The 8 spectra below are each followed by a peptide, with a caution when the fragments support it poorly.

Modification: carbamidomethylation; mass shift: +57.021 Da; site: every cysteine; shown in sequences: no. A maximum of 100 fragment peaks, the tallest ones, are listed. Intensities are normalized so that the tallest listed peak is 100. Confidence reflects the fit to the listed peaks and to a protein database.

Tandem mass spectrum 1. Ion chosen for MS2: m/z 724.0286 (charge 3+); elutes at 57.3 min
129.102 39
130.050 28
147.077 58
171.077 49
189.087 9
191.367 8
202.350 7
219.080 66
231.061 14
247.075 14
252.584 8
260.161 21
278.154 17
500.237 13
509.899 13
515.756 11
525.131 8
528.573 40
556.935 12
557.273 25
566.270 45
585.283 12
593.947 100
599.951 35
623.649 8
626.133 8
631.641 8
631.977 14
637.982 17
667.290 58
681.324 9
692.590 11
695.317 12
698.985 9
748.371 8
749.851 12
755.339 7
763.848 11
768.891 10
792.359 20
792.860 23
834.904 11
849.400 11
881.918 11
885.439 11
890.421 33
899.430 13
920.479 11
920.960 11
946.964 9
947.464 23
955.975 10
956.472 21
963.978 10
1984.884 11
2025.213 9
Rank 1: DSGRNHPPNNVNSHGITLLQ, probability 0.90
Molecular formula: C90H144N32O31
Bonds covered: 7 of 19
Organism: Trichoplusia ni
Stretches of unproven order: D1-H6, P7-S13, I16-T17
Labelled peaks:
mz,ion
130.050,y1-17
147.077,y1
260.161,y2
667.290,b6
695.317,b13(2+)
755.339,b14-17(2+)
763.848,b14(2+)
792.359,b15(2+)
792.860,b15(2+) isotope
890.421,b17-18(2+)
899.430,b17(2+)
946.964,b18-18(2+)
955.975,b18(2+)
956.472,b18(2+) isotope

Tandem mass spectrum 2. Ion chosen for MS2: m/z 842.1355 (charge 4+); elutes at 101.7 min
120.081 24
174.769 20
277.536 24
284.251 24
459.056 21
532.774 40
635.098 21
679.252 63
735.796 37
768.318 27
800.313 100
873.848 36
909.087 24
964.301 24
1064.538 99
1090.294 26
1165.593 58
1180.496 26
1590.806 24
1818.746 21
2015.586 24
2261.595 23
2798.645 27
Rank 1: DM[Oxidation]CRFHSEDYIEFLQNVTPQNIQSYSK, probability 0.60
Labelled peaks:
mz,ion
120.081,immonium F
532.774,y9(2+)
679.252,b10(2+)
735.796,b11(2+)
800.313,b12(2+)
873.848,b13(2+)
1064.538,y9
1165.593,y10

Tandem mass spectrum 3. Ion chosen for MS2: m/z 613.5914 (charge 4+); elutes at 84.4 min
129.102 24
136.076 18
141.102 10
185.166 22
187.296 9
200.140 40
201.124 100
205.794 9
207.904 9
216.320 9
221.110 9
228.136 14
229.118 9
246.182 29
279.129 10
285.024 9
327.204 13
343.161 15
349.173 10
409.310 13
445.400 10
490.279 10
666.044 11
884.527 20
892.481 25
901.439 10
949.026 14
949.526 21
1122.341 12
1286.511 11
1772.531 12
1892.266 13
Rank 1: DLNIVINSVDKENLPVKQADVK, probability 0.90
Molecular formula: C107H183N29O36
Bonds covered: 7 of 21
Organism: Trichoplusia ni
Stretches of unproven order: D1-L2, N7-L14, P15-D20, V21-K22
Labelled peaks:
mz,ion
129.102,y1-18
200.140,int. LN-28
201.124,a2
228.136,int. LN
229.118,b2
246.182,y2
327.204,int. NIV
343.161,b3
666.044,y18(3+)
884.527,y8
892.481,y16(2+)
949.026,y17(2+)
949.526,y17(2+) isotope

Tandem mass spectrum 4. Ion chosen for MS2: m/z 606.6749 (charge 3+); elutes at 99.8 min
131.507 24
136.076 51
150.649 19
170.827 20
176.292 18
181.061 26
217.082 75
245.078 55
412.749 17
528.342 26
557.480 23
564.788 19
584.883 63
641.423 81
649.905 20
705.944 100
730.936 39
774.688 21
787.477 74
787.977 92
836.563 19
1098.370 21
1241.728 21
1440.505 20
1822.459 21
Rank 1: DEYELLRKQLLERL, probability 0.90
Molecular formula: C81H136N22O25
Bonds covered: 5 of 13
Organism: Trichoplusia ni
Stretches of unproven order: D1-E2, R7-L14
Labelled peaks:
mz,ion
136.076,immonium Y
217.082,a2
245.078,b2
528.342,y8(2+)
584.883,y9(2+)
641.423,y10(2+)
705.944,y11(2+)
787.477,y12(2+)
787.977,y12(2+) isotope

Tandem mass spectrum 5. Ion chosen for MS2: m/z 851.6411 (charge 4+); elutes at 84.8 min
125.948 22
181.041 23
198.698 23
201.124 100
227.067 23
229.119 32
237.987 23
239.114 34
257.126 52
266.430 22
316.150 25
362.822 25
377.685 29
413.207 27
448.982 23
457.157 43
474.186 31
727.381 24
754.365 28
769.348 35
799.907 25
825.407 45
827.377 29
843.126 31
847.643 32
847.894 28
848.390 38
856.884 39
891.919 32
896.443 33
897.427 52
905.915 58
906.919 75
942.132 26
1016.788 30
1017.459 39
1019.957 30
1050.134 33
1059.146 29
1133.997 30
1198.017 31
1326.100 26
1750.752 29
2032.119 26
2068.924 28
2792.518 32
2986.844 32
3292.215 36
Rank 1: DLSNINKCRSCEFSVPEDDQLAAHFNVHT, probability 0.90
Molecular formula: C143H219N43O50S2
Bonds covered: 10 of 28
Organism: Trichoplusia ni
Stretches of unproven order: D1-L2, N4-V15, P16-D19, H24-N26, H28-T29
Labelled peaks:
mz,ion
201.124,a2
229.119,b2
239.114,y2-18
257.126,y2
316.150,b3
377.685,y6(2+)
413.207,y7(2+)
457.157,int. PEDD
754.365,y6
825.407,y7
896.443,y8
905.915,b15(2+)
1016.788,b26(3+)
1019.957,y18-17(2+)
1059.146,y27(3+)
1133.997,b19(2+)
1198.017,b20(2+)

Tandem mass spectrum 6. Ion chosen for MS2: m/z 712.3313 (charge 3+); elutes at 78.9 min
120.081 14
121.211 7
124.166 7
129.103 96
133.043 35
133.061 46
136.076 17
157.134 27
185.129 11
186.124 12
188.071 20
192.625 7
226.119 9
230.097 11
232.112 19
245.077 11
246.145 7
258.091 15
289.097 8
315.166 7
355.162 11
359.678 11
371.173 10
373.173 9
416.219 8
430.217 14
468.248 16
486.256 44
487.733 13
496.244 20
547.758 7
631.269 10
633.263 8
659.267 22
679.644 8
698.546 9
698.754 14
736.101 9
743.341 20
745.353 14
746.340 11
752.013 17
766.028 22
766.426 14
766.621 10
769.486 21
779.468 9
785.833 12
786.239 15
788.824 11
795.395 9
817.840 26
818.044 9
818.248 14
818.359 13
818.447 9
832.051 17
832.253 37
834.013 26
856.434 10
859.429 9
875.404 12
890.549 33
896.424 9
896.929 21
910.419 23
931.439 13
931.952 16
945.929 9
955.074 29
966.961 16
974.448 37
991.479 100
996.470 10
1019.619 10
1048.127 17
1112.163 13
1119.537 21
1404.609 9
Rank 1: DEKIPCLCGAPQCRGFLN, probability 0.99
Molecular formula: C89H143N27O28S3
Bonds covered: 9 of 17
Organism: Trichoplusia ni
Stretches of unproven order: D1-E2, P5-C6, G9-A10, P11-F16
Labelled peaks:
mz,ion
120.081,immonium F
133.043,immonium C(cam)
133.061,y1
226.119,int. GAP
245.077,b2
246.145,y2
289.097,int. CGA
355.162,b3-18
371.173,int. IPC
373.173,b3
468.248,b4-18
486.256,b4
487.733,y8-17(2+)
496.244,y8(2+)
659.267,int. PCLCGA
743.341,b6
746.340,int. PQCRGF
856.434,b7
974.448,y8-17
991.479,y8
1119.537,y10

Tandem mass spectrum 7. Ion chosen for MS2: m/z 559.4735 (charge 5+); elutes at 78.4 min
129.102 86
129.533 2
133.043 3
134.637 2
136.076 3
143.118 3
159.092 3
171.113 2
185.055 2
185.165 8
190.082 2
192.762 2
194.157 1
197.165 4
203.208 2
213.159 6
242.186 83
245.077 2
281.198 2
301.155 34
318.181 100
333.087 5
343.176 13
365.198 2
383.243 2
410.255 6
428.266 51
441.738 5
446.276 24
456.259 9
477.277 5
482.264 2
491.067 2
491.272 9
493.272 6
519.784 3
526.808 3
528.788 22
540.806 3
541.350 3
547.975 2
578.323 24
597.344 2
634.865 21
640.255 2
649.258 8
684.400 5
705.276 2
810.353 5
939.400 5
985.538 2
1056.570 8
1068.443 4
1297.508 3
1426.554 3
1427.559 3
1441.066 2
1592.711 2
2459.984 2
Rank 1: DGCLNHIEENDEVLVAGFGRKGHAVG, probability 0.90
Molecular formula: C118H185N37O40S
Bonds covered: 10 of 25
Organism: Trichoplusia ni
Stretches of unproven order: D1-C3, L4-I7, N10-D11, G17-G26
Labelled peaks:
mz,ion
133.043,immonium C(cam)
333.087,b3
493.272,y10(2+)
528.788,y11(2+)
578.323,y12(2+)
634.865,y13(2+)
640.255,b11-18(2+)
649.258,b11(2+)
684.400,y14(2+)
810.353,b7
939.400,b8
985.538,y10
1056.570,y11
1068.443,b9
1297.508,b11
1426.554,b12
1427.559,b12 isotope

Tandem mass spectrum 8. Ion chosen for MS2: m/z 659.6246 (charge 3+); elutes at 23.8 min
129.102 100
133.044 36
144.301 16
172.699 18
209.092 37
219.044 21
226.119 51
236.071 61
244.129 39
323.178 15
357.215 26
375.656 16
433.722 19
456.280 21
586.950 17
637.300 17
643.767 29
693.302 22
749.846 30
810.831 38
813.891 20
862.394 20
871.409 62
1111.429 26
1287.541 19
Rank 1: DKLVSEGHASRSEETDCG, probability 0.90
Molecular formula: C77H125N25O34S
Bonds covered: 6 of 17
Organism: Trichoplusia ni
Stretches of unproven order: D1-K2, S5-H8, A9-T15, C17-G18
Labelled peaks:
mz,ion
133.044,immonium C(cam)
226.119,b2-18
236.071,y2
244.129,b2
357.215,b3
433.722,b8(2+)
456.280,b4
810.831,y15(2+)
813.891,b15(2+)
862.394,b16-18(2+)
871.409,b16(2+)
1111.429,y10

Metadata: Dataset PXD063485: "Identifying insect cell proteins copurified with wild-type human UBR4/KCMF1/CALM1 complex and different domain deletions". Species of origin: Trichoplusia ni. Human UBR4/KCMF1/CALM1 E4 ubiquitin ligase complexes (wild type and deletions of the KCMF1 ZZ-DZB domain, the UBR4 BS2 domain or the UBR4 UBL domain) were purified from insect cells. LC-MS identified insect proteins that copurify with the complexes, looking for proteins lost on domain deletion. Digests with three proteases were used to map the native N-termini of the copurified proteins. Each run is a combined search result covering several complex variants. Sample details: strain: High Five cells; material: purified recombinant human UBR4/KCMF1/CALM1 complex with copurified insect proteins; extract: HisTrap affinity and size-exclusion purification. The digest was prepared with Asp-N. Instrument used: Orbitrap Exploris 480. Fragmentation used: HCD.